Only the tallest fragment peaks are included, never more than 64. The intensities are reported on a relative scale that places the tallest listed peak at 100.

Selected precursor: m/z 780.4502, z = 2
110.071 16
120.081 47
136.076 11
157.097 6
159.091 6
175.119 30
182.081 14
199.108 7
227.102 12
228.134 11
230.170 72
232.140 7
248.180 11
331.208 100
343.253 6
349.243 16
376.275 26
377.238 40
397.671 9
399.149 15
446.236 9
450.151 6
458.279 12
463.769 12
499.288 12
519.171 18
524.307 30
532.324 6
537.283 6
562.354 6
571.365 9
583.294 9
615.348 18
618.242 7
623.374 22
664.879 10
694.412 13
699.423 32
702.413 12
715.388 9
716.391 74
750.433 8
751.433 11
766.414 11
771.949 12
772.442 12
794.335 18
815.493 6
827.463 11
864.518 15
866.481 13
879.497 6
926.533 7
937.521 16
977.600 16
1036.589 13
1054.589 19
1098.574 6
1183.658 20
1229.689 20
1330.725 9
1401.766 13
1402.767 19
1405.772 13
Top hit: [TMT6plex]-FFVAGLLHDVGR
Conf.: 99%
Mods: a TMT 6/10/11-plex tag on the N-terminus; Molecular formula: C71[13C]4H115N18[15N]O17; Bonds covered: 11 of 11; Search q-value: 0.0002; Protein: HDOD domain-containing protein (DQK91_14645, A0A6P1ZI06); Protein positions: 311-322; Stretches of unproven order: none
Annotated peaks: [(331.208, "y3"), (230.170, "whole tag"), (120.081, "Imm-F"), (377.238, "b1"), (175.119, "y1"), (524.307, "b2"), (623.374, "b3"), (1229.689, "b9"), (1183.658, "y11"), (615.348, "b9(2+)"), (110.071, "Imm-H"), (937.521, "y9"), (977.600, "b7"), (349.243, "a1"), (864.518, "b6"), (866.481, "y8"), (1036.589, "y10"), (694.412, "b4"), (751.433, "b5"), (228.134, "int. VAG"), (664.879, "b10(2+)"), (583.294, "y5"), (446.236, "y4"), (232.140, "y2"), (157.097, "int. VG")]

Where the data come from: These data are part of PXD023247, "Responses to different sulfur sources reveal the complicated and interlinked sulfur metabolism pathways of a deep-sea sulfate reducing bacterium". Species sampled: Oceanidesulfovibrio marinus. The proteins underwent trypsin digestion. Recorded with HCD fragmentation (instrument: Q Exactive Plus).